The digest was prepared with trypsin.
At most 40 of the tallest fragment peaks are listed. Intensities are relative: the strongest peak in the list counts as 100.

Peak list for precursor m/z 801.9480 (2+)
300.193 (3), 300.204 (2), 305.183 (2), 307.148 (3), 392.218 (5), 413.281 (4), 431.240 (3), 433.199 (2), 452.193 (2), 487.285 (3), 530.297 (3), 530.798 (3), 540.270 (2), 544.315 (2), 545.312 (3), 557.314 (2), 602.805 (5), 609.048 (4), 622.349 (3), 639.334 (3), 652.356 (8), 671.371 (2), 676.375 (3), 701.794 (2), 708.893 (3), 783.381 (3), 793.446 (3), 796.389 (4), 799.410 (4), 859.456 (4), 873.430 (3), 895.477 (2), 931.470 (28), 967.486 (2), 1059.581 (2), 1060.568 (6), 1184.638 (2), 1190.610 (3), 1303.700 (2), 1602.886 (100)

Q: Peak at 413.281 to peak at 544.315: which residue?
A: A difference of 131.034 is observed; it matches methionine (M), residue mass 131.040.

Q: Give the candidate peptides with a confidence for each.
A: SVLLMKPEAELSASK
ID confidence: 0.99
Lower-ranked matches: none

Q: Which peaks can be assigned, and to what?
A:
305.183	y3
392.218	y4
931.470	y9
1059.581	y10
530.297	y10^2
1190.610	y11
1303.700	y12
652.356	y12^2
708.893	y13^2
300.193	b3
413.281	b4
544.315	b5
487.285	y5-H2O
676.375	b13-H2O^2
1602.886	precursor
540.270	PEAEL internal
530.798	y10^2 13C

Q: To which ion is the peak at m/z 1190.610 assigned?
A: At m/z 1190.610 the ion is y11, which denotes the last 11 residues (MKPEAELSASK), charge 1+.

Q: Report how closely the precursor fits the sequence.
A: The error is +7.2 ppm, given a calculated m/z of 801.9422.

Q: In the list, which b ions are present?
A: b3, b4 and b5.